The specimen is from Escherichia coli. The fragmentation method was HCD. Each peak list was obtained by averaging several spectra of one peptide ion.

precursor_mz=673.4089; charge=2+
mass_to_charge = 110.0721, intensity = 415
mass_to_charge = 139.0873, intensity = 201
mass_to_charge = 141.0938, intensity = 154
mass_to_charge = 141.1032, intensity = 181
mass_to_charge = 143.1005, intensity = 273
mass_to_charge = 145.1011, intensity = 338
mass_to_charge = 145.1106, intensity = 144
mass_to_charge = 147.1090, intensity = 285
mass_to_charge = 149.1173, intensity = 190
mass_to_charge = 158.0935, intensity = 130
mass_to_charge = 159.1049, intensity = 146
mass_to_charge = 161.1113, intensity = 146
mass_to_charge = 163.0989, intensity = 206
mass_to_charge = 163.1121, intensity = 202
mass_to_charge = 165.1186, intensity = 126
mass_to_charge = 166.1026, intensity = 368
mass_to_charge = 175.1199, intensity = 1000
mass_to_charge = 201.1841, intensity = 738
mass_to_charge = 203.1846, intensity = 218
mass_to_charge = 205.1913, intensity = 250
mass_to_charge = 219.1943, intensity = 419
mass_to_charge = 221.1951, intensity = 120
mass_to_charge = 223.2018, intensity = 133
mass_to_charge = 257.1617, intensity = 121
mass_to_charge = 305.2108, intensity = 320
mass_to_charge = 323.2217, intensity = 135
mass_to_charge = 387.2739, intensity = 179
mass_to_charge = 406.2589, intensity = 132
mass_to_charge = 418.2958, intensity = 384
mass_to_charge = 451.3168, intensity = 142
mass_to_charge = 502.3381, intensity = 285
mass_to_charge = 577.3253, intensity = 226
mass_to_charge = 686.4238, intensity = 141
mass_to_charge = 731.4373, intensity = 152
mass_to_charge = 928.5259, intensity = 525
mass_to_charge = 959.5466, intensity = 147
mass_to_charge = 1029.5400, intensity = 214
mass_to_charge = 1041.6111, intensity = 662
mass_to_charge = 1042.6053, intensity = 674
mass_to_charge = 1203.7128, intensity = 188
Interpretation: [iTRAQ8plex]-INQAVEIVR, probability 99%
PTMs: an iTRAQ 8-plex tag on the N-terminus
Elemental formula: C52[13C]7H104N17[15N]O17
Matched intensity: 28%
Backbone bonds with an ion: 5 of 8
Taxon: Escherichia coli
Peak identities:
| m/z | ion |
|---|---|
| 158.09 | y1-NH3 |
| 175.12 | y1 |
| 257.16 | y2-NH3 |
| 305.21 | whole tag |
| 387.27 | y3 |
| 418.30 | b1 |
| 686.42 | y6 |
| 731.44 | b4 |
| 928.53 | y8 |
| 959.55 | b6 |